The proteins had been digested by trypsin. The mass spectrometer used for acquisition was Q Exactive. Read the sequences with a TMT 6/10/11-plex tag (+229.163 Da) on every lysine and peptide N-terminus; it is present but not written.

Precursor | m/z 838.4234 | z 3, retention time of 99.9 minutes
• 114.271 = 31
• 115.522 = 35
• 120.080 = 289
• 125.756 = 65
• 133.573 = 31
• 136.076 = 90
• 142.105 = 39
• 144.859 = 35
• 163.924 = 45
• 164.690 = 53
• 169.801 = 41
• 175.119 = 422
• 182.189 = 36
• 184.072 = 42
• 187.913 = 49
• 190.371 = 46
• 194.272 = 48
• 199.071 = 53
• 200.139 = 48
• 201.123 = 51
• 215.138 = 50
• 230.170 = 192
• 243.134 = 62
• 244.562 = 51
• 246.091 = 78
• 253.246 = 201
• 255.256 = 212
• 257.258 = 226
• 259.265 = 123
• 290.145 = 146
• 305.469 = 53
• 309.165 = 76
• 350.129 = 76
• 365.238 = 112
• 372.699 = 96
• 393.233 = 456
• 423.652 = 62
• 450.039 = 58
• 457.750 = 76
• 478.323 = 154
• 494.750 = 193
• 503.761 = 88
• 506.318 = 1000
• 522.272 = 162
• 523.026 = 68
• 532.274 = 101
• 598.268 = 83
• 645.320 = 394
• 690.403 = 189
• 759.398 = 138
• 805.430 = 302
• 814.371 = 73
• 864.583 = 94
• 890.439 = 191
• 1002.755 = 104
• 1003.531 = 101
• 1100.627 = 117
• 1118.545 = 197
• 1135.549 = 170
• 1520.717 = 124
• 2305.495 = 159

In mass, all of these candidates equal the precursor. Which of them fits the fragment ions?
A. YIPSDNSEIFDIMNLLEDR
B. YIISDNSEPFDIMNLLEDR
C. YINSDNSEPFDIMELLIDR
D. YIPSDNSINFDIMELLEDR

A

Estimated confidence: secure, 99%
Explained peaks:
ion	m/z
immonium F	120.080
immonium Y	136.076
y1	175.119
internal-EI-CO	215.138
tag ion	230.170
internal-EI	243.134
internal-MN	246.091
y2	290.145
a1	365.238
b1	393.233
a2	478.323
b2	506.318
y4	532.274
b4	690.403
y6	759.398
b5	805.430
y7	890.439
y8	1003.531
y9	1118.545
b8	1135.549